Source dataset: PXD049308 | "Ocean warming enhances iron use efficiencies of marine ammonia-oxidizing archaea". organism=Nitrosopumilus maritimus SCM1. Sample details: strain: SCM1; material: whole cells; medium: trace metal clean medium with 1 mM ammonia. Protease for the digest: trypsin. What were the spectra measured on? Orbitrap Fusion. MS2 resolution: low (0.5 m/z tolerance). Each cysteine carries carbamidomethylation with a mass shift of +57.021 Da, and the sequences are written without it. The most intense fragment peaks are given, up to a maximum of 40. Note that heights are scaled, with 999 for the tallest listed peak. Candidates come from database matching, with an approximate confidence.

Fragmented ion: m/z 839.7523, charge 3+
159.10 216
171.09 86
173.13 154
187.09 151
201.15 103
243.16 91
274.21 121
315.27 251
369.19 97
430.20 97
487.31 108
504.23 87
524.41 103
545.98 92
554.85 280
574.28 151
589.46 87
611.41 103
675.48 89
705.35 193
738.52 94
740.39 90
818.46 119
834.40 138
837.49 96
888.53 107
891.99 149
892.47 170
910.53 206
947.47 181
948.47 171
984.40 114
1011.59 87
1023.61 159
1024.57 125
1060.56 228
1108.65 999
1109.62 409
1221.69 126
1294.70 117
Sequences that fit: {"EGSTEPTAVNTGSLILEIMSGDPAK": "90%"}
Precursor error: +1.4 ppm
Intensity explained: 31%
Bond coverage: 11 of 24
Taxon: Nitrosopumilus maritimus
Peak identities: 159.10 = a2+; 187.09 = b2+; 201.15 = y2-NH3+; 274.21 = b3+; 315.27 = y3+; 430.20 = y4+; 487.31 = y5+; 504.23 = b5+; 574.28 = y6+; 705.35 = y7+; 818.46 = y8+; 947.47 = y9+; 1060.56 = y10+